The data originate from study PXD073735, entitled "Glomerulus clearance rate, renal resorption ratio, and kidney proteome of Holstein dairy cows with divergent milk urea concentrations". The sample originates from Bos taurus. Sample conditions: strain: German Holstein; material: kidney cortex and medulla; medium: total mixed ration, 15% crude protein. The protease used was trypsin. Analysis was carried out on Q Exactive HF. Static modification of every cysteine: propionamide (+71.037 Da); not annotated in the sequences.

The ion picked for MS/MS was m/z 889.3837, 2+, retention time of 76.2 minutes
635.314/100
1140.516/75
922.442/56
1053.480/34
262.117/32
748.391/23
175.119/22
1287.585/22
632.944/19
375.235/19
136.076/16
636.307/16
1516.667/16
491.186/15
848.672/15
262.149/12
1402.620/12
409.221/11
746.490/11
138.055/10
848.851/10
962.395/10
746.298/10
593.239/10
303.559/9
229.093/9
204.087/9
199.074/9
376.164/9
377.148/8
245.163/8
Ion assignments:
635.31,y5
1140.52,y9
922.44,y7
1053.48,y8
262.12,b2
748.39,y6
175.12,y1
1287.59,y10
1516.67,y12
491.19,b4
262.15,y2
1402.62,y11
409.22,y3
229.09,internal NN
376.16,b3
Proposed sequence: FNNDFSMCLPEFSR
Confidence: high
Chemical formula: C78H112N20O24S2; Monoisotopic mass: 1776.7600 Da; Precursor error: -4.0 ppm; Intensity explained: 70%; Bonds covered: 11 of 13; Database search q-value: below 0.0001; Protein's organism: Bos taurus; Order not shown by the fragments: F1-N2, P10-E11